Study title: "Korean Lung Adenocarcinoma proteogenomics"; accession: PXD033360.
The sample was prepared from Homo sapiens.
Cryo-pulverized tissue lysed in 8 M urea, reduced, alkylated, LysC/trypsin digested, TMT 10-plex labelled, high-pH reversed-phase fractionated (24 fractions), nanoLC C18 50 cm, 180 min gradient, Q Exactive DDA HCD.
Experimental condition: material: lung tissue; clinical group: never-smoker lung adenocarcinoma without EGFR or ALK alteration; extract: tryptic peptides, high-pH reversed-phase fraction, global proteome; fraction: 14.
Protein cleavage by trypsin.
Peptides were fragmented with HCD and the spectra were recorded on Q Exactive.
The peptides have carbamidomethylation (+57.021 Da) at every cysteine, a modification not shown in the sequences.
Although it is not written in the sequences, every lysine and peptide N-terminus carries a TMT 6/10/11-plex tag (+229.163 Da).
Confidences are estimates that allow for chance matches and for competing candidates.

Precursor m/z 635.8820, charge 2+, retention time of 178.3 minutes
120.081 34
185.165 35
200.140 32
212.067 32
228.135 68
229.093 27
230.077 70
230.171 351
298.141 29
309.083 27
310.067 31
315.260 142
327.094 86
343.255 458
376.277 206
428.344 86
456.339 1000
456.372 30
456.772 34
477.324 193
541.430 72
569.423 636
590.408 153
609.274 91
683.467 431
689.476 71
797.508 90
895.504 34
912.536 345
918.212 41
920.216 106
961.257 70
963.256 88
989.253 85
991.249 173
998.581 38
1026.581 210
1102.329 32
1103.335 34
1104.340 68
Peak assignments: 343.255 [b1]; 456.339 [b2]; 569.423 [b3]; 683.467 [b4]; 797.508 [b5]; 912.536 [b6]; 1026.581 [b7]; 895.504 [b6-NH3]; 315.260 [a1]; 428.344 [a2]; 541.430 [a3]; 998.581 [a7]; 200.140 [int(LN-CO)]; 228.135 [int(LN)]; 229.093 [int(NN)]; 230.077 [int(ND)]; 230.171 [intact tag]
Candidates:
#1 LLLNNDNLL (confident, 99%)
Mass error: -0.1 ppm
Explained intensity: 70%
Observed mass: 1269.749 Da
Termini: one end was not made by the enzyme